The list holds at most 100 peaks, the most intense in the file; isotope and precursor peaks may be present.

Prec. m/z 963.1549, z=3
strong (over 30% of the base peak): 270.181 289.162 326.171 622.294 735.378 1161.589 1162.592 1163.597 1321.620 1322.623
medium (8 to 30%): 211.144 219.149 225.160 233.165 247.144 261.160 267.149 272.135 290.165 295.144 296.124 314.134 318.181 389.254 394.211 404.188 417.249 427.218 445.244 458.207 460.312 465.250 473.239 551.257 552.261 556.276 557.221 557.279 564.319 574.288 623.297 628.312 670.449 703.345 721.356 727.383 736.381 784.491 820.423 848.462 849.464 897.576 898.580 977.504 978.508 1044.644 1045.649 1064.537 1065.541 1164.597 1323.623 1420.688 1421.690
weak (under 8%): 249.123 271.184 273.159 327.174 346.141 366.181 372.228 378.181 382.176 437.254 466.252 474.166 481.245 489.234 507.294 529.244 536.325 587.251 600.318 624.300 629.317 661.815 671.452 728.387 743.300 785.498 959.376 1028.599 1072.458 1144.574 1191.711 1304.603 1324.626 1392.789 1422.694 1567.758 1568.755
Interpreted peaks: 233.17 -> a2 | 261.16 -> b2 | 417.25 -> a4 | 445.24 -> b4 | 460.31 -> y4 | 670.45 -> y6 | 671.45 -> y6 iso1 | 784.49 -> y7 | 785.50 -> y7 iso1 | 897.58 -> y8 | 898.58 -> y8 iso1 | 1044.64 -> y9 | 1045.65 -> y9 iso1 | 1191.71 -> y10 | 1392.79 -> y12
Possible identities:
- IFPSNEEWSELYSNFFINPLSLLK (fairly confident, 90%)
Molecular formula: C138H199N29O39
Calculated mass: 2886.4480 Da
Precursor error: -1.8 ppm
Explained intensity: 12%
Backbone bonds with an ion: 9 of 23
Taxon: Aliivibrio salmonicida
Precursor neutral mass: 2886.443 Da
Order taken from the database: I1-F2, P3-S4, N5-Y12, S13-N14, P19-L20, S21-K24

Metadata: The sample was prepared from Aliivibrio salmonicida LFI1238. Sample conditions: strain: LFI1238; medium: minimal medium with 1% beta-chitin as sole carbon source; time: mid-exponential phase. Digest: trypsin. Precursors were fragmented using HCD; instrument: Q Exactive.